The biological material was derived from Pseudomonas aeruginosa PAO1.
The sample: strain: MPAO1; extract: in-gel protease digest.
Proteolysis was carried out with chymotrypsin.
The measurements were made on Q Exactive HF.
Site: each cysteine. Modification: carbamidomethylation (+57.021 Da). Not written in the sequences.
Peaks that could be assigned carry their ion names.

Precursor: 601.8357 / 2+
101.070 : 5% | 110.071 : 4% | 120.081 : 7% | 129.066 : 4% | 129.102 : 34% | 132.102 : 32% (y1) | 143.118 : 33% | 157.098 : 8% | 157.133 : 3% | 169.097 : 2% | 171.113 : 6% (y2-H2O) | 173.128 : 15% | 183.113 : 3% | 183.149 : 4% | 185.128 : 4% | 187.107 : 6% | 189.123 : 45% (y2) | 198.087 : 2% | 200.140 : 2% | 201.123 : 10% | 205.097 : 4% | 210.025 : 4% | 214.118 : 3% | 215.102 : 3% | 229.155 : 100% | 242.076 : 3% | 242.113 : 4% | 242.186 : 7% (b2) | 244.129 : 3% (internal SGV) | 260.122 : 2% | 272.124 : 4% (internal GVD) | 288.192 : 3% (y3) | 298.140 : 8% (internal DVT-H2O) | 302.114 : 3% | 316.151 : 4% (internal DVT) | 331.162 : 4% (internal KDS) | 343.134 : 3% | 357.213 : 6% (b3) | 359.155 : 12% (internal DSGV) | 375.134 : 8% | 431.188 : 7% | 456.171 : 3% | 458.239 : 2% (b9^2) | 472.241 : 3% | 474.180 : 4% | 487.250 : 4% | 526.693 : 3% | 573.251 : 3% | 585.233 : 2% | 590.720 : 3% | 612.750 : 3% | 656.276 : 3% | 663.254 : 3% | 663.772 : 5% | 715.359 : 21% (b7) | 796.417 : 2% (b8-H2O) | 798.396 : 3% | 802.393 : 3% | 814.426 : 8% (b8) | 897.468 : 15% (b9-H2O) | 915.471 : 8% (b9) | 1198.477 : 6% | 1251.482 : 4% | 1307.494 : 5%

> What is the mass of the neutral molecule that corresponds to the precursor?
It comes to 1201.657 Da, via (m/z − 1.00728) × 2.

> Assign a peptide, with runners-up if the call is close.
{"LKDSGVDVTVGL": "99%"}

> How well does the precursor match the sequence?
The mass error is +1.2 ppm, as the calculated m/z is 601.8350.